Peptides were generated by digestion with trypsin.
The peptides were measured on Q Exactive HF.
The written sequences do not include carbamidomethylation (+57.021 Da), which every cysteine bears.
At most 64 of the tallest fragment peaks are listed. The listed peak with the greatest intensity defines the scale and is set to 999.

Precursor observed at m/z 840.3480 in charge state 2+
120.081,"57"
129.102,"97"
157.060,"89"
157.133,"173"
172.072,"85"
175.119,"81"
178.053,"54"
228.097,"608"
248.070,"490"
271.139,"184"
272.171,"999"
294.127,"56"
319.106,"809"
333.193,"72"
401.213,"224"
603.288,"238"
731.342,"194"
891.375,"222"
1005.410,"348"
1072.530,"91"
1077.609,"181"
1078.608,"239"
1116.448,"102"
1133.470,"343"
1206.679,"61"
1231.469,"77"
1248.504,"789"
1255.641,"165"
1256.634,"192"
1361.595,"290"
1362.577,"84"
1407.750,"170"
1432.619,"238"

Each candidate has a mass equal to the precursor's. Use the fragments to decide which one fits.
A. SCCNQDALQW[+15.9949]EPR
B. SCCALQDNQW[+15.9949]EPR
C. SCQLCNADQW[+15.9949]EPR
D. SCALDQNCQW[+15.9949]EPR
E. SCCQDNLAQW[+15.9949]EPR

D, that is, SCALDQNCQW[+15.9949]EPR. Match counts for b and y ions: 7 for A, 7 for B, 7 for C, 13 for D and 7 for E.

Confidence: very likely, 90%
Interpreted peaks:
- 175.119: y1 +R
- 272.171: y2 +P
- 401.213: y3 +E
- 603.288: y4 +W[+15.9949]
- 731.342: y5 +Q
- 891.375: y6 +C
- 1005.410: y7 +N
- 1133.470: y8 +Q
- 1248.504: y9 +D
- 1361.595: y10 +L
- 1432.619: y11 +A
- 248.070: b2 +SC
- 319.106: b3 +A
- 1116.448: y8-NH3
- 1231.469: y9-NH3